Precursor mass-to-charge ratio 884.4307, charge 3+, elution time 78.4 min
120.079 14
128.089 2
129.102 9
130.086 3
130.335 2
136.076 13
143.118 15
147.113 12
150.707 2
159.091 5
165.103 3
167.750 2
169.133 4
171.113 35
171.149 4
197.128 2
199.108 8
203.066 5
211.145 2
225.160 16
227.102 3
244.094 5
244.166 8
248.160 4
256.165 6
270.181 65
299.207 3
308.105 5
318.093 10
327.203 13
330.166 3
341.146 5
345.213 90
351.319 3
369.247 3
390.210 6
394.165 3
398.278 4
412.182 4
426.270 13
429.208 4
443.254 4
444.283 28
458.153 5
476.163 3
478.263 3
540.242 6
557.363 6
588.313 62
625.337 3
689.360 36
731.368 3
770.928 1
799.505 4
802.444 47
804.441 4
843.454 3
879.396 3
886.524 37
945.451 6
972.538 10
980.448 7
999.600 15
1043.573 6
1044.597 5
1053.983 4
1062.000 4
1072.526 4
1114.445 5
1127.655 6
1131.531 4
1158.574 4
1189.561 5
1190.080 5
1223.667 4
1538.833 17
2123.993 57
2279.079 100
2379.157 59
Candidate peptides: {"SDDSASTTSNFPENAQISELIVPTK": 0.99}
Formula: C112H179N29O45
Precursor error: +3.5 ppm
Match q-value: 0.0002
Source protein: Dynein, axonemal, heavy chain 3, isoform D (Dnah3, Q9VZ77)
Residues: 2244-2268
Species: Drosophila melanogaster
Order not shown by the fragments: S1-D2, S4-A5, S6-N10, P12-A15, E19-L20
Peaks accounted for:
147.113 y1 +K
248.160 y2 +T
345.213 y3 +P
444.283 y4 +V
557.363 y5 +I
799.505 y7 +EL
886.524 y8 +S
999.600 y9 +I
1127.655 y10 +Q
1538.833 y14
843.454 y15^2 +F
203.066 b2 +SD
318.093 b3 +D
476.163 b5 +SA
129.102 y1-H2O
130.086 y1-NH3
327.203 y3-H2O
426.270 y4-H2O
270.181 y5-H2O^2
1158.574 y22-H2O^2
458.153 b5-H2O
330.166 internal ISE
341.146 internal PEN
412.182 internal PENA
540.242 internal PENAQ
120.079 imm. F
Another precursor seems to contribute: GLVVGVYADEEDKNDAGILTPTGWK/3 at m/z 883.11, with b2 171.113, b4 369.247, y3 390.210, y5 588.313, y6 689.360, y7 802.444, y21 2279.079

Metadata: The sample derives from Drosophila melanogaster. Sample details: strain: w1118; material: sperm from seminal vesicles; time: 7 days old; medium: cornmeal medium. enzyme=trypsin. The measurements were made on Q Exactive.